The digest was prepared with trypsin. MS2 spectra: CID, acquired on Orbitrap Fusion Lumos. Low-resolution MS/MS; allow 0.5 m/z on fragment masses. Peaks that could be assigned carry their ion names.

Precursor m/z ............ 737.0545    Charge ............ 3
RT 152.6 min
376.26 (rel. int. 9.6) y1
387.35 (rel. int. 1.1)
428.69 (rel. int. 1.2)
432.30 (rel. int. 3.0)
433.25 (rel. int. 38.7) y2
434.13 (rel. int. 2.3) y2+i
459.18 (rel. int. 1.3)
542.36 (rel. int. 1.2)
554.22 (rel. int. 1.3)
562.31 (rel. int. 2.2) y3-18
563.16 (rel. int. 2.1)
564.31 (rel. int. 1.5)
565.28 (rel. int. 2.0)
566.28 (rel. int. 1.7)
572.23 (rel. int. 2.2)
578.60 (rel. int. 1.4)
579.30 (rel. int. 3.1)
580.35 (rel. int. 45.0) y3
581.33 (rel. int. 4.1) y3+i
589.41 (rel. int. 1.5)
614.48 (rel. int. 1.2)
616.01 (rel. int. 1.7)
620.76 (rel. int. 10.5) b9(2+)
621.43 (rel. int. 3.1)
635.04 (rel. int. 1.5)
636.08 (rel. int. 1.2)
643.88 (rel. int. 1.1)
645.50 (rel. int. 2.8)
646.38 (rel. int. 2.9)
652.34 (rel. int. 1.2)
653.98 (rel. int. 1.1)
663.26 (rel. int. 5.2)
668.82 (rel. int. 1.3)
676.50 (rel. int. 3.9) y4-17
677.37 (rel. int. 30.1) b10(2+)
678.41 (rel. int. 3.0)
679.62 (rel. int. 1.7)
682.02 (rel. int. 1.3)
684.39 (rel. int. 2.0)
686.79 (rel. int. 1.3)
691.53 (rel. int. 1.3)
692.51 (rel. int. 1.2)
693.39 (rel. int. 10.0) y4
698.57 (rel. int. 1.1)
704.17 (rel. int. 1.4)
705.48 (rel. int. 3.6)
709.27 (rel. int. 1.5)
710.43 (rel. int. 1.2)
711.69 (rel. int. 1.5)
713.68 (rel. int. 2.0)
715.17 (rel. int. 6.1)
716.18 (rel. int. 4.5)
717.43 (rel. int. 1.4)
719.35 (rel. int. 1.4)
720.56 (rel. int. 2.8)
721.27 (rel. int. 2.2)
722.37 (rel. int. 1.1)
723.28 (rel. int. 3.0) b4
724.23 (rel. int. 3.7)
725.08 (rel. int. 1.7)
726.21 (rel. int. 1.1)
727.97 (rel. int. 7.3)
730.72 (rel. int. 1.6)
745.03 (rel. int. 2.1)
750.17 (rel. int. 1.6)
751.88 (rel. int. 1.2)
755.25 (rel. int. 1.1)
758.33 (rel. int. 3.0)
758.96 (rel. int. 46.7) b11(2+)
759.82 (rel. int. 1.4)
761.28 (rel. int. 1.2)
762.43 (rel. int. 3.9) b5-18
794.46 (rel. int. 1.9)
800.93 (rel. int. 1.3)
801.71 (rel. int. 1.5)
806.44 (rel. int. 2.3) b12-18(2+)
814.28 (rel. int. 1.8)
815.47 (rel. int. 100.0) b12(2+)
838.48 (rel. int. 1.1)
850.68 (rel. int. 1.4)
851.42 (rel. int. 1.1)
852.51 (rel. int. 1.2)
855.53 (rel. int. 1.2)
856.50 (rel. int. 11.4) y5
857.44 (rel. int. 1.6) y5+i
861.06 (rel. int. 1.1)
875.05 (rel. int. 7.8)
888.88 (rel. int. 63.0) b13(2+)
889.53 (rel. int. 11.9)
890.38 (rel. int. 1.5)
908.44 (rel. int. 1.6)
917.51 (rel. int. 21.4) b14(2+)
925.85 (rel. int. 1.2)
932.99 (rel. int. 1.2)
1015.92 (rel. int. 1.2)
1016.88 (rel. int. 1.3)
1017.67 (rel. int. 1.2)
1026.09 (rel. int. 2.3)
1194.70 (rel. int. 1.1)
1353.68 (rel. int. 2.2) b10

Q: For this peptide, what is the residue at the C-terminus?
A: K = lysine.

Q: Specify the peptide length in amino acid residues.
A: 15 residues long.

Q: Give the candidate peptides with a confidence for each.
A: [+229.1629]-HLNEGTDEDIYLFGK[+229.1629]
Certainty: near certain

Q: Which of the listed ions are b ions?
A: b4, b9, b10, b11, b12, b13 and b14.

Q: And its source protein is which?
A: Beta-galactoside alpha-2,6-sialyltransferase 1 (St6gal1, P13721), residues 378 to 392.